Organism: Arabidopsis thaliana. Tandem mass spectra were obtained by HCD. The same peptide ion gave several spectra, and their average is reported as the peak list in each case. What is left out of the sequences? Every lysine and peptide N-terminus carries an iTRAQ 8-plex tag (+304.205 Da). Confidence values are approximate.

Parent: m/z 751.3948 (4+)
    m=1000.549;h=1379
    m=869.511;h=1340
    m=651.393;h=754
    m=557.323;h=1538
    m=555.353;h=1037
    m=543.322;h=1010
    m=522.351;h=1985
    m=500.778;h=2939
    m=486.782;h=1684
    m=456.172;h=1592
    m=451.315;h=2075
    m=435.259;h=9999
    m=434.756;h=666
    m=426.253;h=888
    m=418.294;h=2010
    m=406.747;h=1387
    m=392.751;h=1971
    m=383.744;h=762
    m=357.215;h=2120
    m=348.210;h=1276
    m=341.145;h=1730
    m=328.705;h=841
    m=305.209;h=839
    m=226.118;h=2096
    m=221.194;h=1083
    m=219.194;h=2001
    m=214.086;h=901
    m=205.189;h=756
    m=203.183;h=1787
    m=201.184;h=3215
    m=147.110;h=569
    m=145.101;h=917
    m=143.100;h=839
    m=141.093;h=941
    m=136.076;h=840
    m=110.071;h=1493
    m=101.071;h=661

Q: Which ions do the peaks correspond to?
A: 451.315 y1 +K; 522.351 y2 +A; 651.393 y3 +E; 418.294 b1 +L; 555.353 b2 +H; 328.705 b3++ +T; 357.215 b4++ +G; 406.747 b5++ +V; 869.511 b6 +G; 435.259 b6++; 1000.549 b7 +M; 500.778 b7++; 557.323 b8++ +I; 348.210 b4-H2O++; 426.253 b6-H2O++; 226.118 internal-PQ; 341.145 internal-PQD; 456.172 internal-PQDD; 101.071 imm Q; 110.071 imm H; 305.209 intact tag

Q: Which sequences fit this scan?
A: LHTGVGMIFLPQDDTFM[+15.9949]QEAK
Match probability: 98%